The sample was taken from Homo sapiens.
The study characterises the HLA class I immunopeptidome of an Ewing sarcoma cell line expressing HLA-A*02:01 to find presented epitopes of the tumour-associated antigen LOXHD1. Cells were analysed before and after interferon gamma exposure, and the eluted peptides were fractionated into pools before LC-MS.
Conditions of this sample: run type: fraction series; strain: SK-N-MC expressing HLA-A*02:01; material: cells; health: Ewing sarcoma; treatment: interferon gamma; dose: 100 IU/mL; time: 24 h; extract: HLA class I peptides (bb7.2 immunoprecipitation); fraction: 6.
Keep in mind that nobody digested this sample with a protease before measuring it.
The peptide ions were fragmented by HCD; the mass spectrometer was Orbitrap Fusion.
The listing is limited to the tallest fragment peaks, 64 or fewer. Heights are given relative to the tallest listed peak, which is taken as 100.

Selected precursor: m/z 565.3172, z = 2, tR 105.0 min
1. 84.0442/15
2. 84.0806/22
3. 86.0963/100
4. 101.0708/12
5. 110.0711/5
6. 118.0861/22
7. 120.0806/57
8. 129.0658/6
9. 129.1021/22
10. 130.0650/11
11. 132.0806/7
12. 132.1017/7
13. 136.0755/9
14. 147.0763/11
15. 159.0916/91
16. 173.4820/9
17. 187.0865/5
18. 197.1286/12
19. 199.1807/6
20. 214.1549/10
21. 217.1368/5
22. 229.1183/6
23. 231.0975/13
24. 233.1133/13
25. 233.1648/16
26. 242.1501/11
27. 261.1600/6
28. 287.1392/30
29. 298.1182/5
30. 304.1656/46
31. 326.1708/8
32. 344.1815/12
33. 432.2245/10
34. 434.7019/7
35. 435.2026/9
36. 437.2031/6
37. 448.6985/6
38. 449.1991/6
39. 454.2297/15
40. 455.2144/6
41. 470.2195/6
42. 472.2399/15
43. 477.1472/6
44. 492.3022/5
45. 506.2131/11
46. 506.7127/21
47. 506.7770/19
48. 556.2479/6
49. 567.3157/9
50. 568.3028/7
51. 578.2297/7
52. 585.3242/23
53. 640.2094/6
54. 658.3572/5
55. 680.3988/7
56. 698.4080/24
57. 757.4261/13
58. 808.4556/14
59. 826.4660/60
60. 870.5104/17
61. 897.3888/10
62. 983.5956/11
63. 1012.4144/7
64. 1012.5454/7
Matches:
1. QITEIIQWV: 99%
Elemental formula: C53H84N12O15; Calculated monoisotopic mass: 1128.6179 Da; Precursor error: +1.7 ppm; Intensity explained: 54%; Backbone bonds with an ion: 6 of 8; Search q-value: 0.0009; From protein: Serine/threonine-protein kinase MRCK alpha (CDC42BPA, Q5VT25); Residues: 820-828; Taxon: Homo sapiens; Observed mass: 1128.620 Da
Peak assignments:
118.09	y1
304.17	y2
432.22	y3
242.15	b2
472.24	b4
585.32	b5
698.41	b6
826.47	b7
1012.55	b8
326.17	b3-NH3
454.23	b4-H2O
455.21	b4-NH3
567.32	b5-H2O
568.30	b5-NH3
680.40	b6-H2O
808.46	b7-H2O
101.07	a1
214.15	a2
231.10	internal TE
344.18	internal ITE
84.04	imm(E-H2O)
86.10	imm(L/I)
159.09	imm(W)